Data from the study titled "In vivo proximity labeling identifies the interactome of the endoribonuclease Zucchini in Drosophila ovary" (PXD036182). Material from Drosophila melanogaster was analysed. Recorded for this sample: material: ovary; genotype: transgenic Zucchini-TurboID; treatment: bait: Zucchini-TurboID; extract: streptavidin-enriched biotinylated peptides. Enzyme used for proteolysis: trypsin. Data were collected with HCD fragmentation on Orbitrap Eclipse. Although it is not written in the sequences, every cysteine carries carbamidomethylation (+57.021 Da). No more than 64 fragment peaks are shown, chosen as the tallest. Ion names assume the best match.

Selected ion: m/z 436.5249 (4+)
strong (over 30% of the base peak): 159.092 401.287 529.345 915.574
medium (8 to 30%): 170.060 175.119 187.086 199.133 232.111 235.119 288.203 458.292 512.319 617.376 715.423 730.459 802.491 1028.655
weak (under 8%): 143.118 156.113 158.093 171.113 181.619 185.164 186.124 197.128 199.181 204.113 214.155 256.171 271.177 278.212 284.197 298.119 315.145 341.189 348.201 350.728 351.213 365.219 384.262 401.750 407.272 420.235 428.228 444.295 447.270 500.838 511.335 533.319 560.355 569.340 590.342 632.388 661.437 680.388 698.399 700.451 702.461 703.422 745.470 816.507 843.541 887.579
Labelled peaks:
y1 175.12
y2 288.20
y3 401.29
y4 529.35
y5 715.42
b2 186.12
b4 420.24
b5 533.32
b6 632.39
b7 745.47
b8 802.49
b8++ 401.75
b9 915.57
b9++ 458.29
b10 1028.66
y1-NH3 158.09
y2-NH3 271.18
y3-NH3 384.26
y4-H2O 511.34
y4-NH3 512.32
y5-NH3 698.40
a9 887.58
int LG-CO 143.12
int LG 171.11
int PH 235.12
int LGL 284.20
int WQ 315.15
int PHL 348.20
int LWQ 428.23
int PHLV 447.27
int PHLVL 560.36
int PHLVLG 617.38
imm W 159.09
Match: GKPHLVLGLLWQIIR
Confidence in the match: confident, 99%
Calculated mass: 1742.0719 Da
Precursor error: -0.8 ppm
Cleavages seen: 12 of 14